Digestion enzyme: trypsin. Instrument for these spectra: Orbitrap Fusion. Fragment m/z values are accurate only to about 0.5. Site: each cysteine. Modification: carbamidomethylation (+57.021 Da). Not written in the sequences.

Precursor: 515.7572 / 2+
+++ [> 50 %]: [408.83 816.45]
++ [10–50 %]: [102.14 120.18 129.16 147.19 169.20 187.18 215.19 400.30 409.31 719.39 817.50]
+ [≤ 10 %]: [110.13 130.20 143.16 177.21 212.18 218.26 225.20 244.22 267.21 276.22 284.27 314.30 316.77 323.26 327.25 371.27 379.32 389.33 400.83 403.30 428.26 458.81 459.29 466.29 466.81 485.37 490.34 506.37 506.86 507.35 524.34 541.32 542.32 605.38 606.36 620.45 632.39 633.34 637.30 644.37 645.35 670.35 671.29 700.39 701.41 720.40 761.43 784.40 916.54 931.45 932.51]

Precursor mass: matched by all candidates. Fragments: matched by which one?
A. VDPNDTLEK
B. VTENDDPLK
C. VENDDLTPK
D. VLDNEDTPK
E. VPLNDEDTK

A = VDPNDTLEK. Matched b and y ions stand at 12 for A, 4 for B, 4 for C, 5 for D and 3 for E.

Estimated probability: 99%
Fragment annotation: y1 = 147.19 | y2 = 276.22 | y3 = 389.33 | y4 = 490.34 | y5 = 605.38 | y6 = 719.39 | y7 = 816.45 | y7++ = 408.83 | y8 = 931.45 | y8++ = 466.29 | b2 = 215.19 | b5 = 541.32 | y1-H2O = 129.16 | y3-H2O = 371.27 | b5-NH3 = 524.34 | a2 = 187.18 | a3 = 284.27 | parent-H2O++ = 506.86 | y5 iso1 = 606.36 | y6 iso1 = 720.40 | y7 iso1 = 817.50 | y8 iso1 = 932.51